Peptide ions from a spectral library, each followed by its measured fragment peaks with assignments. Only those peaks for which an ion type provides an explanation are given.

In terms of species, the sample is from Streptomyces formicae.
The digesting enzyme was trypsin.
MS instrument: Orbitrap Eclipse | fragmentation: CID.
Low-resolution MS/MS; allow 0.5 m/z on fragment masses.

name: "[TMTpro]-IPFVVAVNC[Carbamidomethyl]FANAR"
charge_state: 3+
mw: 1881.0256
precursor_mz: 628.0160
mass_to_charge: [246.2,360.2,418.3,426.7,430.8,431.2,466.3,476.2,515.9,652.9,662.4,738.3,739.3,761.5,762.0,852.4,860.5,931.6,932.6,951.4,952.4,1022.5]
rel_int: [6,17,9,5,61,24,100,13,52,27,9,30,5,23,23,45,17,8,6,15,10,5]
annotation: ["y2","y3","b1","y7^2","b5^2","y4","b6^2","y8^2","b7^2","b9^2","b3","y6","y6+i","b4","b11^2","y7","b5","b6","b6+i","y8","y8+i","y9"]
Probability: 99%

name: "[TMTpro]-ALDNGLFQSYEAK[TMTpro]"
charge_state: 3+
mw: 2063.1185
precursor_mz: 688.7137
mass_to_charge: [444.7,451.3,515.2,518.2,522.4,523.3,573.4,582.3,588.9,616.9,626.0,651.4,652.5,698.3,718.4,763.1,771.8,775.4,807.3,814.5,815.4,883.4,888.5,889.4,901.4,1035.6,1163.6,1164.7,1250.7,1251.5]
rel_int: [12,100,11,22,70,8,9,10,9,43,63,74,17,21,3,12,50,4,65,17,5,4,47,18,14,25,15,7,7,3]
annotation: ["b6^2","y1","y6^2","b7^2","y2","y2+i","b8-18^2","b8^2","y7^2","b9-18^2","b9^2","y3","y3+i","b10-18^2","b4","b11-18^2","b11^2","b5","b12^2","y4","y4+i","y5-18","b6","b6+i","y5","b7","b8","b8+i","b9","b9+i"]
Probability: 99%